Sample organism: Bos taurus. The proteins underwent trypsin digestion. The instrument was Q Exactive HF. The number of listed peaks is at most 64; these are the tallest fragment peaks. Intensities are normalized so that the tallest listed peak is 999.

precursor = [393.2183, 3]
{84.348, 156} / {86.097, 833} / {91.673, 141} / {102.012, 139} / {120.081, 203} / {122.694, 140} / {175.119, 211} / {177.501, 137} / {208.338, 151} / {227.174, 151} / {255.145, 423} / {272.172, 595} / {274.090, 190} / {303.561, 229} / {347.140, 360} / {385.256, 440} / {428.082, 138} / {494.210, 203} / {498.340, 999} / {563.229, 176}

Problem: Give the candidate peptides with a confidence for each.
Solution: M(ox)AQFSVLLPR (confident)

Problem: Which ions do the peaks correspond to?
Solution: 498.340 = y_4; 86.097 = imm(L/I); 272.172 = y_2; 385.256 = y_3; 255.145 = y_2-17; 347.140 = b_3; 175.119 = y_1; 494.210 = b_4; 120.081 = imm(F); 563.229 = b_5-18; 227.174 = internal LL

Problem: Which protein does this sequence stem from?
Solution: S-methyl-5'-thioadenosine phosphorylase (MTAP, Q3MHF7), residues 273 to 282.

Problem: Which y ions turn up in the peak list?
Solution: y1, y2, y3 and y4.

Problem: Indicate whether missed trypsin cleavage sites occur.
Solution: None present.

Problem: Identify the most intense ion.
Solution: The m/z 498.340 peak is y_4, meaning the last 4 residues (LLPR), charge 1+.